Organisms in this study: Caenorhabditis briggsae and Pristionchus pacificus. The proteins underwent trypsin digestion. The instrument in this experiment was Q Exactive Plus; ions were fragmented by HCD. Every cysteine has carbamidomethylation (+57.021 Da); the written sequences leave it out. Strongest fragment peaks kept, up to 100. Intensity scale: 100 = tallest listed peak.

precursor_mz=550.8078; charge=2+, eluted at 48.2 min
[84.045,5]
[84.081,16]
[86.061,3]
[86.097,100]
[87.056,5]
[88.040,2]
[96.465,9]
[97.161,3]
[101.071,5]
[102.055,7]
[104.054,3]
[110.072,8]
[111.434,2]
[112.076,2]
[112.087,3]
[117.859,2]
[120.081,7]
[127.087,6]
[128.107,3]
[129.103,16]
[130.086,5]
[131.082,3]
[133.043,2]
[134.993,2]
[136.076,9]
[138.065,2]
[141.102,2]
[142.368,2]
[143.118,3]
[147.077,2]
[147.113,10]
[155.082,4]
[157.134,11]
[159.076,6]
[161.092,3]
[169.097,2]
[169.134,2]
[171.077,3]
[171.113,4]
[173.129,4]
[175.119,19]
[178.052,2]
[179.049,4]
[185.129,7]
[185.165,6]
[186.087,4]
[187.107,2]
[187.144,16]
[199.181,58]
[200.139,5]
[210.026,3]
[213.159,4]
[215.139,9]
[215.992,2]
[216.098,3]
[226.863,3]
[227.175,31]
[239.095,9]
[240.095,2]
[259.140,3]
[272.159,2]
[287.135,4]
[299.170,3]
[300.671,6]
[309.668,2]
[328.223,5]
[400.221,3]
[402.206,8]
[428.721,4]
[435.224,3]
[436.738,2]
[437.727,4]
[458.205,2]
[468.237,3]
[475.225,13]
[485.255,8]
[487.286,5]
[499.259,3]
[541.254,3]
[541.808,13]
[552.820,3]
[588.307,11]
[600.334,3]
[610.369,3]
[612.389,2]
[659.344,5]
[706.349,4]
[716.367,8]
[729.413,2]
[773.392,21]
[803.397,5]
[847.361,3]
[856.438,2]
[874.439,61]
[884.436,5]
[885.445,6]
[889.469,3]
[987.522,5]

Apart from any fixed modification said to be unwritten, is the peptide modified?
No, none to report.

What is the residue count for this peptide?
Residues: 11.

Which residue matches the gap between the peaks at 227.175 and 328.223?
The gap amounts to 101.048; the matching residue is threonine (T) at residue mass 101.048.

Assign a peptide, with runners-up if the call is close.
ILTGGALANDR, confident

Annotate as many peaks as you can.
175.119 y1; 475.225 y4; 588.307 y5; 659.344 y6; 716.367 y7; 773.392 y8; 874.439 y9; 437.727 y9++; 987.522 y10; 227.175 b2; 328.223 b3; 458.205 y4-NH3; 428.721 y9-H2O++; 485.255 y10-H2O++; 199.181 a2; 131.082 internal-TG-CO; 157.134 internal-AL-CO; 159.076 internal-TG; 185.129 internal-AL; 186.087 internal-AN; 187.144 internal-LT-CO; 215.139 internal-LT; 216.098 internal-TGG; 272.159 internal-LTG; 287.135 internal-TGGA; 299.170 internal-LAN; 86.097 L/I immonium; 87.056 N immonium; 88.040 D immonium; 112.087 R-NH3 immonium

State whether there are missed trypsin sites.
No.

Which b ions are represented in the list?
b2 and b3.